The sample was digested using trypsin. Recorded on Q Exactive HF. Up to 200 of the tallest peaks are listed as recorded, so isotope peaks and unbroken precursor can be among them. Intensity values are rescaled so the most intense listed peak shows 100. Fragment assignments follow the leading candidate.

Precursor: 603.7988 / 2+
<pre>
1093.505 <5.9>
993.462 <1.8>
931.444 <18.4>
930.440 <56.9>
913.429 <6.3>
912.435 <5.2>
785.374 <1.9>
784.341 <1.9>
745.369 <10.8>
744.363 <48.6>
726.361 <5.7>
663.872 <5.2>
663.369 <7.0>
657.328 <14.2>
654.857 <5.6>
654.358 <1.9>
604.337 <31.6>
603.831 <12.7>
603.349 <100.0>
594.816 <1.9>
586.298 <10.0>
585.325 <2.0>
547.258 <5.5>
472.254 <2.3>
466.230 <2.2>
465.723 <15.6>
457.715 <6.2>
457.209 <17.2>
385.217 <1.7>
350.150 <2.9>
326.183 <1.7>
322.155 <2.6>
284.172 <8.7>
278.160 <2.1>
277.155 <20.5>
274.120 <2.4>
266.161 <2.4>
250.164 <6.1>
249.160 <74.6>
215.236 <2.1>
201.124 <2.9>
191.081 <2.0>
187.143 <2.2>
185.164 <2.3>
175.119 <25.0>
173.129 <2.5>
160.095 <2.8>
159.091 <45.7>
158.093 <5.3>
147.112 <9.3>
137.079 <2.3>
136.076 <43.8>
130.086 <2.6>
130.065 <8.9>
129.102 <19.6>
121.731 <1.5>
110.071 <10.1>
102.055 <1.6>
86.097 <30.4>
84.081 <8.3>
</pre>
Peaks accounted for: 147.112 y1, 284.172 y2, 385.217 y3, 472.254 y4, 586.298 y5, 657.328 y6, 744.363 y7, 930.440 y8, 465.723 y8++, 1093.505 y9, 547.258 y9++, 277.155 b2, 129.102 y1-H2O, 130.086 y1-NH3, 266.161 y2-H2O, 726.361 y7-H2O, 912.435 y8-H2O, 913.429 y8-NH3, 457.209 y8-NH3++, 249.160 a2, 274.120 int(WS), 322.155 int(YW-CO), 350.150 int(YW), 84.081 K-NH3 immonium, 86.097 L/I immonium, 110.071 H immonium, 136.076 Y immonium, 159.091 W immonium, 137.079 Y immonium 13C, 160.095 W immonium 13C, 250.164 a2 13C, 278.160 b2 13C, 457.715 y8-NH3++ 13C, 745.369 y7 13C, 931.444 y8 13C
Peptide call: LYWSANSTHK
Assignment confidence: 0.99
Modified residues: none
Calculated monoisotopic mass: 1205.5829 Da
Precursor mass error: +0.1 ppm
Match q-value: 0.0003
Measured neutral mass: 1205.583 Da